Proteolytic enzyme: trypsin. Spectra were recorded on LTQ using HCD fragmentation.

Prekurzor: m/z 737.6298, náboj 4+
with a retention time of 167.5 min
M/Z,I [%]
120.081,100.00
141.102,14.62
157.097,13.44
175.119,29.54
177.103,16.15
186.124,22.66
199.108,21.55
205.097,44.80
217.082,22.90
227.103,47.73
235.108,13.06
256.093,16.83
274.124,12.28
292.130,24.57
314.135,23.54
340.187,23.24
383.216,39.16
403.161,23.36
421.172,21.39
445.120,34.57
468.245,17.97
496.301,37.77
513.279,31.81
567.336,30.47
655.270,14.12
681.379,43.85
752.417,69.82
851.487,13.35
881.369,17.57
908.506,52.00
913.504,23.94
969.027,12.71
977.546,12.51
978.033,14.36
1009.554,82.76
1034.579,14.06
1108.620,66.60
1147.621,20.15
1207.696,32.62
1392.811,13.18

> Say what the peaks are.
175.119 = y1 +R; 383.216 = y3 +AH; 496.301 = y4 +L; 567.336 = y5 +A; 681.379 = y6 +N; 752.417 = y7 +A; 851.487 = y8 +V; 908.506 = y9 +G; 1009.554 = y10 +T; 1108.620 = y11 +V; 1207.696 = y12 +V; 1392.811 = y13 +K[Carbamidomethyl]; 913.504 = y17^2; 205.097 = b2 +FG; 292.130 = b3 +S; 421.172 = b4 +E; 655.270 = b6 +FS; 881.369 = b8 +PE; 969.027 = y18-NH3^2; 403.161 = b4-H2O; 177.103 = a2; 157.097 = internal GV; 199.108 = internal PE-CO; 217.082 = internal SE; 227.103 = internal PE; 235.108 = internal FS; 314.135 = internal SPE; 340.187 = internal PEL; 468.245 = internal PELQ; 120.081 = immonium F

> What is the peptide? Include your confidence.
FGSEFSPELQASFQK[Carbamidomethyl]VVTGVANALAHR
Probability correct: 85%

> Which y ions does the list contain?
y1, y3, y4, y5, y6, y7, y8, y9, y10, y11, y12, y13 and y17.